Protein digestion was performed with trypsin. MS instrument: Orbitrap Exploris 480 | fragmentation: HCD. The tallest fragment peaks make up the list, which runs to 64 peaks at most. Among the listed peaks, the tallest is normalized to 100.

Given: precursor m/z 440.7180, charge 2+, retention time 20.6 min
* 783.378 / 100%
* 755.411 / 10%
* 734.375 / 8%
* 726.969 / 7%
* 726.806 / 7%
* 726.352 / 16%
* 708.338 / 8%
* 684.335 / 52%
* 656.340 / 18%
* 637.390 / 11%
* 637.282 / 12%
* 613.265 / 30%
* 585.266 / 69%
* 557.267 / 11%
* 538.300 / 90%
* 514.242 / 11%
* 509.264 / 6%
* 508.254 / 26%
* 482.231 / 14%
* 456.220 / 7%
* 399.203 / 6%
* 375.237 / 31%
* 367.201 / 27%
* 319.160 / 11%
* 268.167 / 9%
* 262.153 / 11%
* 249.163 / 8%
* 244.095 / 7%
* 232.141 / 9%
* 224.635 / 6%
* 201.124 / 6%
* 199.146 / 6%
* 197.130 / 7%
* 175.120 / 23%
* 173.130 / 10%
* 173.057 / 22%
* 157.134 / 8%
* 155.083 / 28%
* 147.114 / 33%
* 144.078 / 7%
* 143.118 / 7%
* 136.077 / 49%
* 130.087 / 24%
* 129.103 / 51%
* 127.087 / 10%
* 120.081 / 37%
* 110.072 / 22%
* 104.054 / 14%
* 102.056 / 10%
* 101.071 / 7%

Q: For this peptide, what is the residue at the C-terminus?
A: Lysine, i.e. K.

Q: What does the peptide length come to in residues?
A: 8 amino acid residues.

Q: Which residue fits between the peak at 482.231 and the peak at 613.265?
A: Measured gap 131.034 versus residue mass 131.040: a match to methionine (M).

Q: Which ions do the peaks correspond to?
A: {"783.378": "y7", "129.103": "y1-H2O", "136.077": "imm Y", "147.114": "y1", "613.265": "y5", "155.083": "b2", "367.201": "y3", "130.087": "y1-NH3", "726.352": "y6", "104.054": "imm M", "482.231": "y4", "514.242": "b5", "127.087": "a2", "268.167": "b3", "708.338": "y6-H2O", "399.203": "b4"}

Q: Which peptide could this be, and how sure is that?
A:
- PGIMDGYK, high